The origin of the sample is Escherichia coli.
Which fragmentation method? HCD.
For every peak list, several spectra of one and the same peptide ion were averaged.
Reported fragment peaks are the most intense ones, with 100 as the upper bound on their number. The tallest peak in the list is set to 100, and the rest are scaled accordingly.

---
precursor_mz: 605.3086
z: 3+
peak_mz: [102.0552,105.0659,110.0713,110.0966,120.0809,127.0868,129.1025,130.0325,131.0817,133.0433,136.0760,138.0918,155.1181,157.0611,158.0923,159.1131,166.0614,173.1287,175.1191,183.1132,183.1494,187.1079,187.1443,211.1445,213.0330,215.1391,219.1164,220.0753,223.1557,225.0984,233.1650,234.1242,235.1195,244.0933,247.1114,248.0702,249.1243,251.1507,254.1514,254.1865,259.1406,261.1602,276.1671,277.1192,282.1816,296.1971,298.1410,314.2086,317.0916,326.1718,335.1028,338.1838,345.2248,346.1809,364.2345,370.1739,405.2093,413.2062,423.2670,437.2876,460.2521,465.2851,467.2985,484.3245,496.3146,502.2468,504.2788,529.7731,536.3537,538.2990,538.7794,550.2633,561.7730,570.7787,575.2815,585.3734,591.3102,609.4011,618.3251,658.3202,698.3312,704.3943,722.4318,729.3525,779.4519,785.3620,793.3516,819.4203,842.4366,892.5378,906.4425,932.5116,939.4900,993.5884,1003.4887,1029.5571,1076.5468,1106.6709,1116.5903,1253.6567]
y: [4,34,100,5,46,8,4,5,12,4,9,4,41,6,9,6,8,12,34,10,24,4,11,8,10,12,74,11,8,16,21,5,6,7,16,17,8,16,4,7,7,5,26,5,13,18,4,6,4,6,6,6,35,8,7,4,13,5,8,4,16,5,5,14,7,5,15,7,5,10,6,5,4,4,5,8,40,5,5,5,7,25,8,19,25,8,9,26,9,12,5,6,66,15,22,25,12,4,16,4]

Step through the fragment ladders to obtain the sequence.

The precursor's neutral mass is 1812.904 Da, given m/z 605.3086 and charge 3+.

y ions read from the C-terminal end; the starting point is water plus a proton (19.018):
y1 175.1191: +156.1013 = R
y2 276.1671: +101.0480 = T
y3 405.2093: +129.0422 = E
y4 504.2788: +99.0695 = V
y5 591.3102: +87.0314 = S
y6 704.3943: +113.0841 = L/I
y7 819.4203: +115.0260 = D
y8 932.5116: +113.0913 = L/I
y9 1029.5571: +97.0455 = P
y10 1116.5903: +87.0332 = S
y11 1253.6567: +137.0664 = H
Remainder from the last y ion to MH+: 560.25 = a gap that this step does not resolve

b ladder, starting at 1.007 for a proton, read from the N-terminus:
b(n) 248.0702: +247.0629 = a gap that this step does not resolve
b(n) 335.1028: +87.0326 = S
b(n) 698.3312: +363.2284 = a gap that this step does not resolve
b(n) 785.3620: +87.0308 = S

Across the two ladders, b 335.1028 to the complement of y 1253.6567: 226.16 = possibly L/I + L/I

Sequence with mass gaps: (247.0629 Da)S(226.16 Da)HSPLDLSVETR. Each L may be isoleucine.

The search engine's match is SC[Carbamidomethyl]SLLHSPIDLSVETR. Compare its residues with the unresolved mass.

SC[Carbamidomethyl] accounts for the 247.0629 gap (calc. 247.063).
LL accounts for the 226.16 gap (calc. 226.168).
Calculated mass 1812.904 Da; observed 1812.904 Da.

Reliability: 0.99
Assignments: 175.1191 is y1+, 276.1671 is y2+, 405.2093 is y3+, 504.2788 is y4+, 591.3102 is y5+, 704.3943 is y6+, 819.4203 is y7+, 932.5116 is y8+, 1029.5571 is y9+, 1116.5903 is y10+, 1253.6567 is y11+, 248.0702 is b2+, 335.1028 is b3+, 698.3312 is b6+, 785.3620 is b7+, 158.0923 is y1-NH3+, 259.1406 is y2-NH3+, 618.3251 is y11-H2O++, 317.0916 is b3-H2O+, 220.0753 is a2+, 296.1971 is int(SLL-H2O), 314.2086 is int(SLL), 326.1718 is int(PID), 338.1838 is int(LHS), 364.2345 is int(LLH), 413.2062 is int(SPID), 102.0552 is immonium E, 110.0713 is immonium H, 133.0433 is immonium C(cam)